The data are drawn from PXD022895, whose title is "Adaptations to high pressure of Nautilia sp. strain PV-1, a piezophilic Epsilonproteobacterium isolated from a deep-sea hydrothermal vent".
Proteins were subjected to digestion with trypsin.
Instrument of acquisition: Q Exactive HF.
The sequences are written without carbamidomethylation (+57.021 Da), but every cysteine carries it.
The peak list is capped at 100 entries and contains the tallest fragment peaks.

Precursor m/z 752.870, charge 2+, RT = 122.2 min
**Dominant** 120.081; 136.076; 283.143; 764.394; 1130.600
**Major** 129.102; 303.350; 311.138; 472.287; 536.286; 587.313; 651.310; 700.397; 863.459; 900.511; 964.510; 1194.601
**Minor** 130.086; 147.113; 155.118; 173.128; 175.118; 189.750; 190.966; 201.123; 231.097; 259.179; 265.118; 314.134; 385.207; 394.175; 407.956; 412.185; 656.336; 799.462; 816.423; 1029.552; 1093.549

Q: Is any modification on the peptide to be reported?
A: Yes, it is modified: oxidation on M10.

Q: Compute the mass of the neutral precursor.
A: The expression (m/z − 1.00728) × 2 evaluates to 1503.725 Da.

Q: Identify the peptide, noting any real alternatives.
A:
1. FYTETVLDLM(+15.99)TR (99%)

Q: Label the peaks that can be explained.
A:
120.081 → immonium F
136.076 → immonium Y
173.128 → int TV-CO
175.118 → y1
201.123 → int TV
231.097 → int TE
265.118 → int YT
283.143 → a2
311.138 → b2
394.175 → b3-H2O
412.185 → b3
472.287 → y4-CH4SO
536.286 → y4
587.313 → y5-CH4SO
651.310 → y5
700.397 → y6-CH4SO
764.394 → y6
799.462 → y7-CH4SO
863.459 → y7
900.511 → y8-CH4SO
964.510 → y8
1029.552 → y9-CH4SO
1093.549 → y9
1130.600 → y10-CH4SO
1194.601 → y10